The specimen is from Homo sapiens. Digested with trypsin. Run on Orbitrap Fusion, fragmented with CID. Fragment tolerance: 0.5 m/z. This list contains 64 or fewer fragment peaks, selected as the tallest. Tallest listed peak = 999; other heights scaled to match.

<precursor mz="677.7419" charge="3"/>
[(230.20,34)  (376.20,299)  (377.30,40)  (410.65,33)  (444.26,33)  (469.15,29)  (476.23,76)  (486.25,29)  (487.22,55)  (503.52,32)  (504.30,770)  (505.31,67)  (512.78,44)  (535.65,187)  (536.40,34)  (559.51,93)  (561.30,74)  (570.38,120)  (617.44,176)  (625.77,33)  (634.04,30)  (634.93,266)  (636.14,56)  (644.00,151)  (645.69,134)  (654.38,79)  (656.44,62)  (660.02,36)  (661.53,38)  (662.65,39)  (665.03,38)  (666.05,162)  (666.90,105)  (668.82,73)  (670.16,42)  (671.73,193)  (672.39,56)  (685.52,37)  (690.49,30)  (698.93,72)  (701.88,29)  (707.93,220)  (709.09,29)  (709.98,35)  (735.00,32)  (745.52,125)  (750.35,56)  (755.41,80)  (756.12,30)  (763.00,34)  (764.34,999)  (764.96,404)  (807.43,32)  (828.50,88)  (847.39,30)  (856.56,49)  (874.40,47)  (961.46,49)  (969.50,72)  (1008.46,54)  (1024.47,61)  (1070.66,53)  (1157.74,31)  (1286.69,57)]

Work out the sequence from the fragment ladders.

For precursor m/z 677.7419 and charge 3+: neutral mass 2030.204 Da.

From a start of water plus a proton (19.018), the y ions read from the C-terminal end:
y1 376.20: +357.18 = K(+229.16)
y2 504.30: +128.10 = Q
y3 617.44: +113.14 = L/I
y4 745.52: +128.08 = Q
y5 874.40: +128.88 = E
y6 961.46: +87.06 = S
End of the y ladder to MH+: 1069.75 = a gap of unknown composition

b series from the N-terminal end, starting value H+ (1.007):
b2 444.26: +443.25 = a gap, perhaps D + V, or L/I + T, after taking off the terminal +229.16
b4 654.38: +210.12 = a gap, perhaps L/I + P
b5 755.41: +101.03 = T
b6 856.56: +101.15 = T
b7 969.50: +112.94 = L/I
b8 1070.66: +101.16 = T
b9 1157.74: +87.08 = S
b10 1286.69: +128.95 = E

Reading, N- to C-terminus: (443.25 Da)(210.12 Da)TTLTSEQLQK[TMT6plex] (unresolved stretches are given as masses). I and L are not distinguished.

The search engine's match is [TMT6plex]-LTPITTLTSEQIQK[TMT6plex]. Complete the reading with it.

The gap of 443.25 is [TMT6plex]-LT, calculated 443.295.
The gap of 210.12 is PI, calculated 210.137.
Peptide mass: 2030.203 Da (calculated).

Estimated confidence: 99%
What each peak is:
  376.20 y1+
  377.30 y1+ iso1
  444.26 b2+
  476.23 b7-H2O++
  486.25 y2-H2O+
  487.22 y2-NH3+
  504.30 y2+
  505.31 y2+ iso1
  535.65 b8++
  570.38 b9-H2O++
  617.44 y3+
  634.93 b10-H2O++
  644.00 b10++
  654.38 b4+
  671.73 prec-H2O+++
  707.93 b11++
  745.52 y4+
  755.41 b5+
  764.34 b12++
  828.50 b13++ or a6+
  856.56 b6+
  874.40 y5+
  961.46 y6+
  969.50 b7+
  1070.66 b8+
  1157.74 b9+
  1286.69 b10+